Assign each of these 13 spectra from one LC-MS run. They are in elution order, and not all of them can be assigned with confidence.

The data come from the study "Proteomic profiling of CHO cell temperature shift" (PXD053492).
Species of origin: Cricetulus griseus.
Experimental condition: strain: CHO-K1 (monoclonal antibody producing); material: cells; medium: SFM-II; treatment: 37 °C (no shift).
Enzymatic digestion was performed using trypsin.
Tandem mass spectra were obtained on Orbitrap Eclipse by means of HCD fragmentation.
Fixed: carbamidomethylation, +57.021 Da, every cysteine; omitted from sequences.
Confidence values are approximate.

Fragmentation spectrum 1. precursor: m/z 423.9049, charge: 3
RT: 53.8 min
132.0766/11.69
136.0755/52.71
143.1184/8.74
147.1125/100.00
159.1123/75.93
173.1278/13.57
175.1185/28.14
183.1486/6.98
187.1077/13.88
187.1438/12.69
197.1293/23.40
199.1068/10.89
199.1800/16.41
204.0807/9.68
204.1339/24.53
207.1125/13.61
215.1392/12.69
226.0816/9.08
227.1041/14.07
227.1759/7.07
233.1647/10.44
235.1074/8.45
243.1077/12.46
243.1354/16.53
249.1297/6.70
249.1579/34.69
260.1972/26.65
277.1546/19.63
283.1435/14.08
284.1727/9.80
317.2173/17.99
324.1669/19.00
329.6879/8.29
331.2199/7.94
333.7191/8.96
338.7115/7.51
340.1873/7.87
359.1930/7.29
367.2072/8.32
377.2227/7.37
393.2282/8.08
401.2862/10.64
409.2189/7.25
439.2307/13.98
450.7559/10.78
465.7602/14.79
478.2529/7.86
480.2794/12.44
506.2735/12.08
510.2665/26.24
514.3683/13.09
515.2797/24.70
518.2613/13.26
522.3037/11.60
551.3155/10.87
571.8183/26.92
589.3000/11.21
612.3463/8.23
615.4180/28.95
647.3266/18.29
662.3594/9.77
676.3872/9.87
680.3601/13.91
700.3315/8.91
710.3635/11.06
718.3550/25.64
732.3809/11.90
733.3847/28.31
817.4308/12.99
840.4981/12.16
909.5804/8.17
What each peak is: 136.0755 immonium Y, 175.1185 y1, 199.1068 a2, 227.1041 b2, 324.1669 y5++, 340.1873 b3, 409.2189 y7++, 439.2307 y3, 465.7602 y8++, 510.2665 y4, 522.3037 y9++, 647.3266 y5, 718.3550 y6, 817.4308 y7
Likeliest peptide: PELLVAHAYTR (prob. 99%)
Error: +4.0 ppm

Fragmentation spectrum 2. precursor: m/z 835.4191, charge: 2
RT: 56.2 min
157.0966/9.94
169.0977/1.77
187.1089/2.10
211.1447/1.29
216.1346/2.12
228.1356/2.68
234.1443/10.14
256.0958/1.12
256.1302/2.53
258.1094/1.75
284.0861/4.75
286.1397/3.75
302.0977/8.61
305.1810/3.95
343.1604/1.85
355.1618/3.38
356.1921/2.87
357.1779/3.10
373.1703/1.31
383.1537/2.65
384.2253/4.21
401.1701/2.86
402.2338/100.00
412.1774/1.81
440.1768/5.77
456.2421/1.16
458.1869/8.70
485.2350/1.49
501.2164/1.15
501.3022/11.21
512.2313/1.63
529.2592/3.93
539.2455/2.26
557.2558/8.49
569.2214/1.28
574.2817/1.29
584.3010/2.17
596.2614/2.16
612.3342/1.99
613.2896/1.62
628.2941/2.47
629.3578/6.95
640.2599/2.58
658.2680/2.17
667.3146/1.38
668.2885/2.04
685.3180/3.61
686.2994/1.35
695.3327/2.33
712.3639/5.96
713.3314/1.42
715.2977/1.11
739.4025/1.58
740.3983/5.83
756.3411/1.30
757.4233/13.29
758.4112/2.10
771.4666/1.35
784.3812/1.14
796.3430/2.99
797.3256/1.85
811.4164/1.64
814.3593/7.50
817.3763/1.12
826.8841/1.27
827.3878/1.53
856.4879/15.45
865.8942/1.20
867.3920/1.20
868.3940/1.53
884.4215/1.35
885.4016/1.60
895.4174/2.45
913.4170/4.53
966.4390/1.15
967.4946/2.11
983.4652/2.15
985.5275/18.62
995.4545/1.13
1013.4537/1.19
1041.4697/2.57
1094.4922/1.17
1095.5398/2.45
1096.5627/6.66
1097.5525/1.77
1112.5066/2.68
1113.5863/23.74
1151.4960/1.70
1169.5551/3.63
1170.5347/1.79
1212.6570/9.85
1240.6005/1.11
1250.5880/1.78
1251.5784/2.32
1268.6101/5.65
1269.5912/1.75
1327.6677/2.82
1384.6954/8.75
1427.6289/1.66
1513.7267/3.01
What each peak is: 157.0966 b2, 169.0977 int. PA, 216.1346 y2-H2O, 228.1356 int. VQ, 234.1443 y2, 256.1302 int. PAS, 258.1094 int. QE, 284.0861 int. EGD-H2O, 286.1397 b3, 302.0977 int. EGD, 305.1810 y3, 343.1604 b4, 356.1921 int. VQQ, 357.1779 int. VQE, 384.2253 y4-H2O, 402.2338 y4, 440.1768 b5-H2O, 456.2421 int. VQEV, 458.1869 b5, 485.2350 int. QEVQ, 501.3022 y5, 529.2592 a6, 539.2455 b6-H2O, 557.2558 b6, 612.3342 y6-NH3, 629.3578 y6, 668.2885 b7-NH3, 685.3180 b7, 739.4025 y7-H2O, 740.3983 y7-NH3, 757.4233 y7, 796.3430 b8-H2O, 797.3256 b8-NH3, 814.3593 b8, 856.4879 y8, 895.4174 b9-H2O, 913.4170 b9, 985.5275 y9, 1096.5627 y10-NH3, 1113.5863 y10, 1212.6570 y11, 1250.5880 b12-H2O, 1251.5784 b12-NH3, 1268.6101 b12, 1384.6954 y13
Likeliest peptide: GVEGDVQEVQQVPASK (prob. 99%)
Error: -4.9 ppm

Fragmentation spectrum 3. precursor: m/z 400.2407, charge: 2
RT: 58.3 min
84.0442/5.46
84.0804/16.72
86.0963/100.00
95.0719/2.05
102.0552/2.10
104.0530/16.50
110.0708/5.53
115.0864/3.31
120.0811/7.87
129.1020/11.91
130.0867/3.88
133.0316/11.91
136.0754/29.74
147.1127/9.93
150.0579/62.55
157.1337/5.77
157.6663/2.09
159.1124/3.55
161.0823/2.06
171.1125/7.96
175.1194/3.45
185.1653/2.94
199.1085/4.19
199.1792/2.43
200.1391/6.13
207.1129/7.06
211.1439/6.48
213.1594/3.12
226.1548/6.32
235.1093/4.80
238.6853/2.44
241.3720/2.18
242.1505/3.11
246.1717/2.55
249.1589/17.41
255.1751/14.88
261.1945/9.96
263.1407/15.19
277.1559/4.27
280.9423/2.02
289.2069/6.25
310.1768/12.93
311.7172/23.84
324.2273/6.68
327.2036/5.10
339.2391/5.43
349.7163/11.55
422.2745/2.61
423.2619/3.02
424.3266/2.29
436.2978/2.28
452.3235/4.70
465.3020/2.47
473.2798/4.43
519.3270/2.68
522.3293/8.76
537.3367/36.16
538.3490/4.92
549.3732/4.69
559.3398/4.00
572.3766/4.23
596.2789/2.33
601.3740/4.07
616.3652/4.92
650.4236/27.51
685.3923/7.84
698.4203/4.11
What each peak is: 84.0804 immonium K-NH3, 86.0963 immonium L/I, 104.0530 immonium M, 150.0579 y1, 171.1125 a2, 199.1085 b2, 211.1439 int. PL, 226.1548 int. PK, 263.1407 y2, 310.1768 b3-NH3, 324.2273 int. PLL, 327.2036 b3, 339.2391 int. KPL, 349.7163 y6++, 452.3235 int. KPLL, 473.2798 y4, 519.3270 b5-H2O, 537.3367 b5, 549.3732 int. PKPLL, 601.3740 y5, 650.4236 b6, 698.4203 y6
Likeliest peptide: TPKPLLM (prob. 95%)
Error: -0.6 ppm

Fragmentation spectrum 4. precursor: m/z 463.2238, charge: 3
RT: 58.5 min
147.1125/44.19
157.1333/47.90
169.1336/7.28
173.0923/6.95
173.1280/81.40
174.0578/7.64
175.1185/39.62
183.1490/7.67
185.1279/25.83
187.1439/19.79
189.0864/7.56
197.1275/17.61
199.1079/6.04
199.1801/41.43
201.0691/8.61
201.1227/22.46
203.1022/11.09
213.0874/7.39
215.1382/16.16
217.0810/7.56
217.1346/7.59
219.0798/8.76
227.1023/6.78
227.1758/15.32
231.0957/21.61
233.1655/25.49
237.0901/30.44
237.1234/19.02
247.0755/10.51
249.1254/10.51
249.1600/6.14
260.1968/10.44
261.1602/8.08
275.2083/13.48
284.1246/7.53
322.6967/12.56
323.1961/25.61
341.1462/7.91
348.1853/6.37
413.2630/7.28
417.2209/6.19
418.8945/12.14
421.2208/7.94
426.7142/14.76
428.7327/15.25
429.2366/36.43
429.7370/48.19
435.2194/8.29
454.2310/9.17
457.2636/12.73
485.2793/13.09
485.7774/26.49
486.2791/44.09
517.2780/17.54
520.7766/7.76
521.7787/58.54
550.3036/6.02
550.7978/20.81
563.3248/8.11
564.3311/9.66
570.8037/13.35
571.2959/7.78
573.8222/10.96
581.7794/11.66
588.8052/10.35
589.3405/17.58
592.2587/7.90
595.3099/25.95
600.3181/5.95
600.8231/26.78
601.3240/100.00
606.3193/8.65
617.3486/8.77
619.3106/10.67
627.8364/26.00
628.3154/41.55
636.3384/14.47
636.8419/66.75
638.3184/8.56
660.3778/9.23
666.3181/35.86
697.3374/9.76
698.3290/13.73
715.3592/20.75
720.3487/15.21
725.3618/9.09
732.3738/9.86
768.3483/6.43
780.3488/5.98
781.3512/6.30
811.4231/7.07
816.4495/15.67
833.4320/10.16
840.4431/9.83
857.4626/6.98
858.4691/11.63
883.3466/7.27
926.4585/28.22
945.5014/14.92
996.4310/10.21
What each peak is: 147.1125 y1, 187.1439 y3++, 219.0798 a2, 247.0755 b2, 260.1968 y2, 426.7142 y7-NH3++, 435.2194 y7++, 570.8037 y10++, 600.3181 y5-NH3, 601.3240 y5-NH3 isotope, 617.3486 y5, 619.3106 y11-H2O++, 628.3154 y11++, 715.3592 y6-NH3, 732.3738 y6, 926.4585 y8
Likeliest peptide: MDTIGHDDELLK as its M+1 isotope (prob. 90%)

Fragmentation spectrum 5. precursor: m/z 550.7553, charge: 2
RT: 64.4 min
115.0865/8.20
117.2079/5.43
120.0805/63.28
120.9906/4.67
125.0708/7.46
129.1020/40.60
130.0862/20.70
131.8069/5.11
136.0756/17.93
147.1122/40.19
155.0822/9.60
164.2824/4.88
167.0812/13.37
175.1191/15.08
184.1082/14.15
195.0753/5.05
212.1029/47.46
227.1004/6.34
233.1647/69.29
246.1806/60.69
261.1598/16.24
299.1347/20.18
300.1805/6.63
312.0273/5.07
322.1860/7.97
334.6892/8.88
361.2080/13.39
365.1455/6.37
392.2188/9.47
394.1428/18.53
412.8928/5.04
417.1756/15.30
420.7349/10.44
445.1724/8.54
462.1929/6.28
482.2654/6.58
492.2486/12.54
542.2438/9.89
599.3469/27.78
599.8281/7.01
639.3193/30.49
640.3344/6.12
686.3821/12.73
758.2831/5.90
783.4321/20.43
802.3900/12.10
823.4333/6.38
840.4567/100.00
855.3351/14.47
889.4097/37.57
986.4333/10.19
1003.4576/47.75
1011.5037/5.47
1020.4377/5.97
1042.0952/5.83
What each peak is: 120.0805 immonium F, 129.1020 y1-H2O, 130.0862 y1-NH3, 136.0756 immonium Y, 147.1122 y1, 184.1082 a2, 195.0753 b2-NH3, 212.1029 b2, 246.1806 y2, 299.1347 b3, 361.2080 y3, 365.1455 int. NSY, 394.1428 int. FMD, 445.1724 b4-NH3, 462.1929 b4, 492.2486 y4, 542.2438 p-NH3++, 639.3193 y5, 802.3900 y6, 855.3351 b7, 889.4097 y7, 986.4333 y8-NH3, 1003.4576 y8
Likeliest peptide: PNSYFMDVK (prob. 99%)
Error: -4.3 ppm

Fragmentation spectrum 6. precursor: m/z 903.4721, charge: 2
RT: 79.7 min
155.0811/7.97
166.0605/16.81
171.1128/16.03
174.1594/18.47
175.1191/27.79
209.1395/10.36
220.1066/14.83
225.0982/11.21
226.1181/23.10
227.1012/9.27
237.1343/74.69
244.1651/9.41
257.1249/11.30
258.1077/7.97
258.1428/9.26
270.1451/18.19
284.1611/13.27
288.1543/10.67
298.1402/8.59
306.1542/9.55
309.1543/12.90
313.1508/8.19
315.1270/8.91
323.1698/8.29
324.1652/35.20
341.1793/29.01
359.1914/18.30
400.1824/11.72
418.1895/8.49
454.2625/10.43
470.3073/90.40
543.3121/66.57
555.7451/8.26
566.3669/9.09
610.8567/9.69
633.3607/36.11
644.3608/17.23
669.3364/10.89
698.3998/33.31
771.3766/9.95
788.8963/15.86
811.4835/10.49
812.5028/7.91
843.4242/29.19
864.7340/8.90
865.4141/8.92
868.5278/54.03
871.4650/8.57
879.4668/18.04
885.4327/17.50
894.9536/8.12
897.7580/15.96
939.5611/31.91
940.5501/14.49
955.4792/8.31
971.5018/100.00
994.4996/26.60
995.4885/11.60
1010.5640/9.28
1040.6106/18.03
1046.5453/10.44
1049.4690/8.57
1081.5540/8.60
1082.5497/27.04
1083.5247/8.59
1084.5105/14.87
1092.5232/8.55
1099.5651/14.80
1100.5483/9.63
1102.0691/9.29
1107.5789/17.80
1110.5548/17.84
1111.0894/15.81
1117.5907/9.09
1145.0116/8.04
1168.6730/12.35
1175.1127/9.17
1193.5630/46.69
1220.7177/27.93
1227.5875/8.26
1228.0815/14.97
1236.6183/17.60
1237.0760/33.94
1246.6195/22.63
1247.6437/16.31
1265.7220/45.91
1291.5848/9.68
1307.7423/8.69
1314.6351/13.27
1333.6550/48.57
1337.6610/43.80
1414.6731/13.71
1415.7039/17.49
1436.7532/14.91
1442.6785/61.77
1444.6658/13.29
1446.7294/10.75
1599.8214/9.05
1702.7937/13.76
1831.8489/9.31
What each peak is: 171.1128 b2, 258.1428 b3, 341.1793 b4-H2O, 359.1914 b4, 454.2625 b5-H2O, 543.3121 y5, 644.3608 y6, 971.5018 y9, 1081.5540 y10-H2O, 1082.5497 y10-NH3, 1099.5651 y10, 1246.6195 y11, 1333.6550 y12, 1446.7294 y13
Likeliest peptide: VASTISFQPTETPGLEK as its M+1 isotope (prob. 99%)

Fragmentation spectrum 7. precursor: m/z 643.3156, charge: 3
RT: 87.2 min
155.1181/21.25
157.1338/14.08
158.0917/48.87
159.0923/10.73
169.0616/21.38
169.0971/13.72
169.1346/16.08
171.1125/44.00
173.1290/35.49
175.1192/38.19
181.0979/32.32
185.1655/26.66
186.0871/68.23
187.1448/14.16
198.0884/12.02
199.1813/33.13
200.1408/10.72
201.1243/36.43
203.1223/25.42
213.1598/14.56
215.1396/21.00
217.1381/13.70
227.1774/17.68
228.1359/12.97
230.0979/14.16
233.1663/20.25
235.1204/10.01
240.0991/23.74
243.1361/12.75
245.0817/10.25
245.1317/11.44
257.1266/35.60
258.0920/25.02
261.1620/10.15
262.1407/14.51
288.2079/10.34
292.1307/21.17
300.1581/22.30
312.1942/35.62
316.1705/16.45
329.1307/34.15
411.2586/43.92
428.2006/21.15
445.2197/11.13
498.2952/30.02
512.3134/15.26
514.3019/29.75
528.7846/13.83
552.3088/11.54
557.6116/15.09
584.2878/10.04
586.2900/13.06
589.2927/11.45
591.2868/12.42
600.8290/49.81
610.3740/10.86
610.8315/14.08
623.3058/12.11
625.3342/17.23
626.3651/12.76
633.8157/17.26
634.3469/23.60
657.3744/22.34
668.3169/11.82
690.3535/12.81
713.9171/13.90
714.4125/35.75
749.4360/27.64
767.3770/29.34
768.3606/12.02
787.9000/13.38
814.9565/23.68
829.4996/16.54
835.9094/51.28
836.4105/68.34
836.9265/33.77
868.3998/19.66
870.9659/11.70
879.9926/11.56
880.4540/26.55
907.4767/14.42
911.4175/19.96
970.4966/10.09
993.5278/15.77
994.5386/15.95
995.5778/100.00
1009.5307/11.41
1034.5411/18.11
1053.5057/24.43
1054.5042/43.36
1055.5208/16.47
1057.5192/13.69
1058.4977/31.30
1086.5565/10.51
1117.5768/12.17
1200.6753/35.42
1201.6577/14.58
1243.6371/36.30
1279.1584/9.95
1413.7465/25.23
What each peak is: 158.0917 a2, 169.0616 b2-NH3, 186.0871 b2, 240.0991 b3-NH3, 257.1266 b3, 262.1407 y2, 557.6116 y14+++, 767.3770 b14-NH3++, 835.9094 y14++, 836.4105 y14++ isotope, 880.4540 y7, 993.5278 y8, 994.5386 y8 isotope, 1243.6371 y10, 1413.7465 y12
Likeliest peptide: NAAPCAVSYLLFDKDDK as its M+1 isotope (prob. 70%); or another sequence or form (prob. 30%)

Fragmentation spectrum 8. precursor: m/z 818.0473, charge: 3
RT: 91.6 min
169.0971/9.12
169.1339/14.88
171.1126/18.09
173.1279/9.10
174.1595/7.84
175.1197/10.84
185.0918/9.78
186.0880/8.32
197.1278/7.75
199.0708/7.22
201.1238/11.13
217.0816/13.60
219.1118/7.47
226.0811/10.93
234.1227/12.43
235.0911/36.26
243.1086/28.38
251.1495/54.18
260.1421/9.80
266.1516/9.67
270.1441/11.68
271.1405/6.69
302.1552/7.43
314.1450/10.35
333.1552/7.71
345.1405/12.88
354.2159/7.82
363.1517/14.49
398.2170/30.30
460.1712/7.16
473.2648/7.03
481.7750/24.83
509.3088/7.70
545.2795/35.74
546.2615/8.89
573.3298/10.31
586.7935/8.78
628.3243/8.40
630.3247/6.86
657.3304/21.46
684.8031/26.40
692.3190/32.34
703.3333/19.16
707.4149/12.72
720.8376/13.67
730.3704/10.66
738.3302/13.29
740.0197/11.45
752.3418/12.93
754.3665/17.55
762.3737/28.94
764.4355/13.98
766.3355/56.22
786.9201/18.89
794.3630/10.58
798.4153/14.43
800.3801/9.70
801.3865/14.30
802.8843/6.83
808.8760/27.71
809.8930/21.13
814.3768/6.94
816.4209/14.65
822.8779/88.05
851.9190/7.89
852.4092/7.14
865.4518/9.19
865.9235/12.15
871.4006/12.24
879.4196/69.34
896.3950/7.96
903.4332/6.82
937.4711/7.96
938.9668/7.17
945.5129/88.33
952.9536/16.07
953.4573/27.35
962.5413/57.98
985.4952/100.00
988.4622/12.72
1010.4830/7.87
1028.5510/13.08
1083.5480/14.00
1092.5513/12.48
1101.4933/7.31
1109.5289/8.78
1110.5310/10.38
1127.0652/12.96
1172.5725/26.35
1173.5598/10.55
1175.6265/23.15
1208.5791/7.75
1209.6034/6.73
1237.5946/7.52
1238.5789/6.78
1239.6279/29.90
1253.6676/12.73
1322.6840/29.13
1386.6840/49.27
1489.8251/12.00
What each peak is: 171.1126 b2, 217.0816 y2-H2O, 235.0911 y2, 302.1552 b3, 314.1450 int. ANQ, 333.1552 int. FAN, 345.1405 y3-H2O, 363.1517 y3, 460.1712 y4-NH3, 545.2795 b5, 546.2615 b10-H2O++, 684.8031 b12++, 766.3355 b13++, 794.3630 y20+++, 814.3768 b14-NH3++, 822.8779 b14++, 871.4006 b8, 879.4196 b15++, 952.9536 b16++, 953.4573 b16++ isotope, 988.4622 b17++, 1109.5289 b19++, 1208.5791 b11
Likeliest peptide: AVMKDPNDHTVCYLLFANQSE (prob. 99%)
Error: +0.1 ppm

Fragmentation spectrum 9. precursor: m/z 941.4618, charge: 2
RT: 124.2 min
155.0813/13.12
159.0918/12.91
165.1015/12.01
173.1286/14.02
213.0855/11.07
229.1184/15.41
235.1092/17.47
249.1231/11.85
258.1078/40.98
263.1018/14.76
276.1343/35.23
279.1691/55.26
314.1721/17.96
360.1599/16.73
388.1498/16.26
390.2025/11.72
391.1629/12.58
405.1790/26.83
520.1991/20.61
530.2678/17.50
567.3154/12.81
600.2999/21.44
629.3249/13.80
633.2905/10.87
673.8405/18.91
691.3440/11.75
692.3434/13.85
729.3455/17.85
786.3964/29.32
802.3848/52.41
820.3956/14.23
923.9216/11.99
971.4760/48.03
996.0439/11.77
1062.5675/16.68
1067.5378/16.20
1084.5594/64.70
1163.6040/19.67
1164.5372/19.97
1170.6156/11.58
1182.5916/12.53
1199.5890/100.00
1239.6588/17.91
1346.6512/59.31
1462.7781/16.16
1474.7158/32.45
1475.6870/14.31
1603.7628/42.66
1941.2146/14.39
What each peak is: 229.1184 int. LD, 235.1092 int. DF-CO, 258.1078 int. QE, 263.1018 int. DF, 276.1343 int. FQ, 279.1691 y2, 390.2025 y3-H2O, 391.1629 int. DFQ, 405.1790 int. FQE, 567.3154 b5-NH3, 600.2999 b11++, 673.8405 b12++, 729.3455 b13-NH3++, 786.3964 b7, 802.3848 b14++, 971.4760 b9, 1067.5378 b10-NH3, 1084.5594 b10, 1199.5890 b11, 1346.6512 b12, 1474.7158 b13, 1603.7628 b14
Likeliest peptide: KLDLNSDGQLDFQEFL (prob. 90%)
Error: -3.5 ppm

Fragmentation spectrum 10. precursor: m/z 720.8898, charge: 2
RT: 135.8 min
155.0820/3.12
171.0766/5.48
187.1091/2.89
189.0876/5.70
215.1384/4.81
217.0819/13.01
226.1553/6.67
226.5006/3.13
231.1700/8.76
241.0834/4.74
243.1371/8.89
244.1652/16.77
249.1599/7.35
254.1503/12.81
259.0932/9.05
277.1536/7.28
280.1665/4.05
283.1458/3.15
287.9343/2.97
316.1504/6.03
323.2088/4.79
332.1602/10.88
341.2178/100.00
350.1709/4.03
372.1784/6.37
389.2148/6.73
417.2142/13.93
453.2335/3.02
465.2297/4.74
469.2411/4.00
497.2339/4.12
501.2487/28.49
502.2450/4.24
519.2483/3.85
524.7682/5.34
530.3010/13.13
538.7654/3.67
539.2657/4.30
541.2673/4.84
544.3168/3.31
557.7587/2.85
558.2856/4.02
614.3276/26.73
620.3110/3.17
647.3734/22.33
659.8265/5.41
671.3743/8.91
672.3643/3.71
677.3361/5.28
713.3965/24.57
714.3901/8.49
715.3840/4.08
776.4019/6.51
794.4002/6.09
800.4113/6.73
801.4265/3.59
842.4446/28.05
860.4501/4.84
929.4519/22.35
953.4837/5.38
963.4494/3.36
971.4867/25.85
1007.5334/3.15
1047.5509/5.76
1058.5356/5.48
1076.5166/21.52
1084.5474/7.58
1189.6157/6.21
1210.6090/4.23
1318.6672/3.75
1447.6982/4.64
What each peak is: 187.1091 b2, 231.1700 y2, 332.1602 b3-H2O, 350.1709 b3, 469.2411 a4, 497.2339 b4, 647.3734 y6, 677.3361 b6-H2O, 776.4019 b7-H2O, 794.4002 b7, 1047.5509 b10, 1210.6090 b11
Likeliest peptide: VSYFPTVPGVYIV (prob. 85%); or another sequence or form (prob. 15%)
Error: -3.5 ppm

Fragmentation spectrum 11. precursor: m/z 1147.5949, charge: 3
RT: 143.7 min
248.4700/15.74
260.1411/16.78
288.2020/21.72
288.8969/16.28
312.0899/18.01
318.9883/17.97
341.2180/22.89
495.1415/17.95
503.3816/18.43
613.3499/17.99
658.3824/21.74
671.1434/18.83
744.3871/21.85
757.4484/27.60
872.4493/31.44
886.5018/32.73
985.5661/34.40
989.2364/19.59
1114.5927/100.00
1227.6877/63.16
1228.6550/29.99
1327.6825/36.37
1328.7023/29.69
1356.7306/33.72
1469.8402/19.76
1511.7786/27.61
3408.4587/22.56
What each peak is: 288.2020 y2, 613.3499 b5, 658.3824 y5, 744.3871 b6, 757.4484 y6, 872.4493 b7, 886.5018 y7, 985.5661 y8, 1114.5927 y9, 1227.6877 y10, 1327.6825 b11, 1356.7306 y11, 1469.8402 y12
Likeliest peptide: KLEELMQQLDVQADEEALELEVEVEQLLR as its M+1 isotope (prob. 90%)
Taxon: Cricetulus griseus

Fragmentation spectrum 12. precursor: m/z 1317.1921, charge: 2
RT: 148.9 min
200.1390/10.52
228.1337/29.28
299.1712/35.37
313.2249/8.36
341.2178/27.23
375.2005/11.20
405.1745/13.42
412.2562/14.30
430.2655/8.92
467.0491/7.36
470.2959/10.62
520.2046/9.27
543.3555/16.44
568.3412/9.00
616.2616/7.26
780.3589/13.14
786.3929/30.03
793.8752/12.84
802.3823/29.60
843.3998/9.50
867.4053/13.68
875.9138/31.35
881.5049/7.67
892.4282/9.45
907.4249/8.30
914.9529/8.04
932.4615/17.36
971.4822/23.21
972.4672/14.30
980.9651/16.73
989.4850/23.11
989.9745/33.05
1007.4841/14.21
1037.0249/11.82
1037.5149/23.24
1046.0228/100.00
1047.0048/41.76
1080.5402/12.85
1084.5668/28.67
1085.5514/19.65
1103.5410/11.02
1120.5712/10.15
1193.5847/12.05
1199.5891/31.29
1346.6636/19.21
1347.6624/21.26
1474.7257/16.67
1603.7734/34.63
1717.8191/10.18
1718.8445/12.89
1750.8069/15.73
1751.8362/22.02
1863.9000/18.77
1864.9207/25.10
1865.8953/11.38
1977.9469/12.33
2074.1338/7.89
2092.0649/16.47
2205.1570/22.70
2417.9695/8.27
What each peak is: 200.1390 int. LN-CO, 228.1337 int. LN, 299.1712 int. GQL, 341.2178 int. LNL, 375.2005 int. FLN, 405.1745 int. FQE, 430.2655 y5, 470.2959 b4, 520.2046 int. DFQE, 543.3555 y6, 786.3929 b7, 793.8752 b14-NH3++, 802.3823 b14++, 867.4053 b15-NH3++, 875.9138 b15++, 932.4615 b16++, 971.4822 b9, 980.9651 b17-NH3++, 989.4850 b17++, 1037.0249 b18-H2O++, 1037.5149 b18-NH3++, 1046.0228 b18++, 1084.5668 b10, 1199.5891 b11, 1346.6636 b12, 1347.6624 b12 isotope, 1474.7257 b13, 1603.7734 b14, 1750.8069 b15, 1863.9000 b16, 1977.9469 b17
Likeliest peptide: KLDLNSDGQLDFQEFLNLIGGLAL (prob. 99%)
Error: -2.0 ppm

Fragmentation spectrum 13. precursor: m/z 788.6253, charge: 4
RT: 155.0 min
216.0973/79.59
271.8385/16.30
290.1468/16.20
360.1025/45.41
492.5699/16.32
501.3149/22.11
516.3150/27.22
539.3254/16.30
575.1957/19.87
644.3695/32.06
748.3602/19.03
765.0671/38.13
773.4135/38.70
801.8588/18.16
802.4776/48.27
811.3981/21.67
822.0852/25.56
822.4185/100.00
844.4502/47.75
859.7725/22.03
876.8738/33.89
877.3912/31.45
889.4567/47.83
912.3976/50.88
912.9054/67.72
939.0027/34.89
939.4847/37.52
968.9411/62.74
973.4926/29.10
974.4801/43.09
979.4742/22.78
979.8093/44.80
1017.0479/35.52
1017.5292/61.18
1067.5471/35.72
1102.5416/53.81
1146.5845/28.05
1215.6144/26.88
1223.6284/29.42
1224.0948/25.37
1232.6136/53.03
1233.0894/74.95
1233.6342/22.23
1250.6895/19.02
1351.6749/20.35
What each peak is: no ion series assigned
Likeliest peptide: none found